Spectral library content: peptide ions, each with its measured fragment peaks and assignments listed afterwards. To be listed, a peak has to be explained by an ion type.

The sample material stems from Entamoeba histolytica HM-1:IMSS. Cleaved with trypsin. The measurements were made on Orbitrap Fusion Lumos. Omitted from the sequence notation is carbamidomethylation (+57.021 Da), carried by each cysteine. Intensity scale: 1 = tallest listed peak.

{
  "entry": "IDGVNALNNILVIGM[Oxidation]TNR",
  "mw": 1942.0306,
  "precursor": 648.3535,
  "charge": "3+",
  "peaks": [[1024.543, 0.125, "b(10)"], [919.503, 0.237, "y(8)"], [911.458, 0.298, "b(9)"], [894.432, 0.137, "b(9)-17"], [855.506, 0.245, "y(8)-64"], [806.418, 0.296, "y(7)"], [797.417, 0.065, "b(8)"], [742.419, 0.279, "y(7)-64"], [707.349, 0.283, "y(6)"], [643.352, 0.257, "y(6)-64"], [594.267, 0.385, "y(5)"], [570.289, 0.079, "b(6)"], [530.268, 0.244, "y(5)-64"], [354.179, 0.070, "y(6)^2+"], [289.162, 0.083, "y(2)"], [229.119, 0.256, "b(2)"], [228.134, 0.106, "int LN"], [201.123, 1.000, "a(2)"], [200.139, 0.117, "int LN-28"], [175.119, 0.071, "y(1)"]]
}
Confidence in the match: 0.99